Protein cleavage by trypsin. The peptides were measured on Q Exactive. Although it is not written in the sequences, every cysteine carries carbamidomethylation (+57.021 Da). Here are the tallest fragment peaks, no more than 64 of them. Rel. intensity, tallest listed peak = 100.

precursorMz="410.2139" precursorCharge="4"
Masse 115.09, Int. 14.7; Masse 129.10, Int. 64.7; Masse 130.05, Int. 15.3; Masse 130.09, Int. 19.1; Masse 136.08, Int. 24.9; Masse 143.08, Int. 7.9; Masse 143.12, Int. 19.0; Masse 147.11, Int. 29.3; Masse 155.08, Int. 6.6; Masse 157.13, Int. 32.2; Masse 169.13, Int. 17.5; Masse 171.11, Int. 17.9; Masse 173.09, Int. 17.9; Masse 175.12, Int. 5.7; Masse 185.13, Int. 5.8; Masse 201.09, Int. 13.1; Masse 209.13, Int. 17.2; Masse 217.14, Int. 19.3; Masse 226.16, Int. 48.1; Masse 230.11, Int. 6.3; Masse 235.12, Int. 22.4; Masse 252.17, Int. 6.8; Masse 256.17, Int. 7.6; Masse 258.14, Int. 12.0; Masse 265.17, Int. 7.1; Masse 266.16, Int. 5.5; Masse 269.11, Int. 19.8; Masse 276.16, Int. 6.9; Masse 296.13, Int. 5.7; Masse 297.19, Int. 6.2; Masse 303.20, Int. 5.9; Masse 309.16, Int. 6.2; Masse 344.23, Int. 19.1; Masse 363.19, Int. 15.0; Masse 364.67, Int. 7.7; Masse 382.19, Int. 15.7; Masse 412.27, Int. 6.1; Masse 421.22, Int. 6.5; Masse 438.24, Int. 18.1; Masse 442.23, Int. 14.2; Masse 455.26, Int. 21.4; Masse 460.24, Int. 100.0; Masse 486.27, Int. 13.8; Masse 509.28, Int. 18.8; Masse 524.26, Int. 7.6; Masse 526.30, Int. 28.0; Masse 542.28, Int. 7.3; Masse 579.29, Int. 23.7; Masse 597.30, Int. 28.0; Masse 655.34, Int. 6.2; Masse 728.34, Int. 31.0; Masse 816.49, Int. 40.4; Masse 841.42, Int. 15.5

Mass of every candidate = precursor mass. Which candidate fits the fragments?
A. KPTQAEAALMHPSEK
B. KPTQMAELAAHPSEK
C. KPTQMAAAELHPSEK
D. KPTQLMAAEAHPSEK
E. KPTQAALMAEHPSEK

Answer: A (KPTQAEAALMHPSEK).

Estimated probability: 0.99
Annotation: int(AA-CO) = 115.09, y1-H2O = 129.10, y1-NH3 = 130.09, int(AA) = 143.08, y1 = 147.11, int(AL-CO) = 157.13, y3-H2O 2+ = 173.09, int(AL) = 185.13, int(AE) = 201.09, b2-NH3 = 209.13, b2 = 226.16, int(TQ) = 230.11, int(HP) = 235.12, int(AAL) = 256.17, y2-H2O = 258.14, int(MH) = 269.11, y2 = 276.16, y3 = 363.19, y6 2+ = 364.67, int(LMH) = 382.19, y7 2+ = 421.22, b4-NH3 = 438.24, y4-H2O = 442.23, b4 = 455.26, y4 = 460.24, b5-NH3 = 509.28, b5 = 526.30, y5-H2O = 579.29, y5 = 597.30, b6 = 655.34, y6 = 728.34, y7 = 841.42